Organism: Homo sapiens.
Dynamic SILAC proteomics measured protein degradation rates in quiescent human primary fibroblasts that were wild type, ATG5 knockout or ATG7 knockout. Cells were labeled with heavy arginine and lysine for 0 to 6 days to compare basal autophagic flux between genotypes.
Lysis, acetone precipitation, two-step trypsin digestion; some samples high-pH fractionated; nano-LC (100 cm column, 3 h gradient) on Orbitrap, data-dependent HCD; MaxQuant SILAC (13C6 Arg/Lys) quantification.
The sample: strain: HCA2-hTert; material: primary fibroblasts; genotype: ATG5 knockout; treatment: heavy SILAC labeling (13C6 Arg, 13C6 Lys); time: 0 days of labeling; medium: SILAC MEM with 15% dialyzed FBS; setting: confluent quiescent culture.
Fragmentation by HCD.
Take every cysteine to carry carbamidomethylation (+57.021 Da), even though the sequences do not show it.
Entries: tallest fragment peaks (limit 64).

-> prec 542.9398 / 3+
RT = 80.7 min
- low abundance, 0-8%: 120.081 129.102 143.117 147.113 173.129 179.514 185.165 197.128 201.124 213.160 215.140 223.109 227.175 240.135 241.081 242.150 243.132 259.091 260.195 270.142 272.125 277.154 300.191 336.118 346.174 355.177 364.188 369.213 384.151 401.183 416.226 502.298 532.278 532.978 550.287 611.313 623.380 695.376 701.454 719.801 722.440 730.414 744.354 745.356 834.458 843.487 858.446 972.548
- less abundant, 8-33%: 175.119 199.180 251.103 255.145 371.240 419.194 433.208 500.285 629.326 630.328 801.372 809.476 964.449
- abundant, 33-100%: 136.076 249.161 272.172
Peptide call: YSISVLYGDEEVPR (confidence 99%)
PTMs: none
Elemental formula: C73H111N17O25
Monoisotopic mass: 1625.7937 Da
Bonds covered: 11 of 13
From protein: Filamin-A (FLNA, P21333)
Protein positions: 1519-1532
Peaks accounted for: y1 175.119, y2 272.172, y3 371.240, y4 500.285, y5 629.326, y6 744.354, y7 801.372, y8 964.449, b2 251.103, b3 364.188, b5 550.287, y2-17 255.145, y5-18 611.313, b3-18 346.174, b4-18 433.208, b5-18 532.278, a2 223.109, internal SI-28 173.129, internal VL-28 185.165, internal VP 197.128, internal SI 201.124, internal VL 213.160, internal EE-18 241.081, internal LY-28 249.161, internal EE 259.091, internal LY 277.154, internal ISV 300.191, internal YGD 336.118, immonium Y 136.076